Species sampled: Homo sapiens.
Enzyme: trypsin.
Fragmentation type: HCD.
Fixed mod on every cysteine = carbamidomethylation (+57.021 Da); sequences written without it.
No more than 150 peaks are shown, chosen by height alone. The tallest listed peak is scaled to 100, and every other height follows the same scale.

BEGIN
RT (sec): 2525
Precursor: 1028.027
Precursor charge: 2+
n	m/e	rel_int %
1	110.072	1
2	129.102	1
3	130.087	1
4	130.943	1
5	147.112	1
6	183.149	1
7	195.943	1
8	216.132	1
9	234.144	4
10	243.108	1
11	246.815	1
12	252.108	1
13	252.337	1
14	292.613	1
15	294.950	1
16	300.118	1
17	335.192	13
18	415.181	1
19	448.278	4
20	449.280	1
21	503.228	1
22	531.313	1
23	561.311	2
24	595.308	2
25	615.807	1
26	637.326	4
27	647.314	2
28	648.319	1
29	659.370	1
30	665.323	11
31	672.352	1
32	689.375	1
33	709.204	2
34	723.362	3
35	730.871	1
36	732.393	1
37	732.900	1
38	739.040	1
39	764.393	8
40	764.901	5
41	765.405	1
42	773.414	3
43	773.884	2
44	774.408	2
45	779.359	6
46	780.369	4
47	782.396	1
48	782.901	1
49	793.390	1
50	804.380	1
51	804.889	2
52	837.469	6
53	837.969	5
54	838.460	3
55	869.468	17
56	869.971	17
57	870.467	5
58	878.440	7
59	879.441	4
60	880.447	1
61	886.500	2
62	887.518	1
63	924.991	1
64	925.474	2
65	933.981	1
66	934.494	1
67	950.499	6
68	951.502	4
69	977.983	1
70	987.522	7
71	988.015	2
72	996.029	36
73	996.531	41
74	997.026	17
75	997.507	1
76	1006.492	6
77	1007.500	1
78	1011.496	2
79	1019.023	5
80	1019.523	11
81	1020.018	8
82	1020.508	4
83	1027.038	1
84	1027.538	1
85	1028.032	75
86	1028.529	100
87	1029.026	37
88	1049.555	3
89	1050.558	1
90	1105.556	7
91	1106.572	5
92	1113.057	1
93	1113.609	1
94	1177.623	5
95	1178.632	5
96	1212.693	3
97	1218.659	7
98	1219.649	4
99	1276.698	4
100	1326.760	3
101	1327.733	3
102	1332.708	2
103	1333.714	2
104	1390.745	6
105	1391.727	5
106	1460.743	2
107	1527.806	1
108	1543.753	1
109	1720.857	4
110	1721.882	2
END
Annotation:
y1+	147.11
y2+	234.14
y3+	335.19
y4+	448.28
y5+	595.31
y6+	723.36
y8+	950.50
y9+	1049.56
y10+	1177.62
y11+	1276.70
y12+	1390.75
y13+	1527.81
y13++	764.39
y15++	869.47
y16++	933.98
b4+	415.18
b6+	665.32
b7+	779.36
b8+	878.44
b9+	1006.49
b10+	1105.56
b11+	1218.66
b12+	1332.71
b13+	1460.74
b13++	730.87
b14++	804.38
b15+	1720.86
y1-H2O+	129.10
y1-NH3+	130.09
y2-H2O+	216.13
y5-CH4SO+	531.31
y6-CH4SO+	659.37
y7-CH4SO+	773.41
y8-CH4SO+	886.50
y11-CH4SO+	1212.69
y15-CH4SO++	837.47
y16-H2O++	924.99
y16-NH3++	925.47
b3-H2O+	300.12
b6-H2O+	647.31
a6+	637.33
precursor-CH4SO++	996.03
precursor-H2O++	1019.02
precursor-NH3++	1019.52
precursor++	1028.03
internal-NQ	243.11
internal-HN	252.11
internal-LNQM(ox)	503.23
internal-PLHNV	561.31
internal-PLHNVQ	689.38
imm(H)	110.07
y4+ iso1	449.28
b6-H2O+ iso1	648.32
y13++ iso1	764.90
y13++ iso2	765.41
b7+ iso1	780.37
y15-CH4SO++ iso1	837.97
y15++ iso1	869.97
y15++ iso2	870.47
b8+ iso1	879.44
b8+ iso2	880.45
y8+ iso1	951.50
precursor-CH4SO++ iso1	996.53
precursor-CH4SO++ iso2	997.03
b9+ iso1	1007.50
precursor-NH3++ iso1	1020.02
precursor++ iso1	1028.53
precursor++ iso2	1029.03
y9+ iso1	1050.56
y10+ iso1	1178.63
b12+ iso1	1333.71
Assignment: TSEPLHNVQVLNQM(ox)ITSK [0.99]
PTMs: oxidation on M14; Elemental formula: C87H147N25O30S; Theoretical neutral mass: 2054.0466 Da; Matched intensity: 88%; Bonds covered: 16 of 17; Species: Homo sapiens; Neutral mass: 2054.039 Da; Stretches of unproven order: T1-S2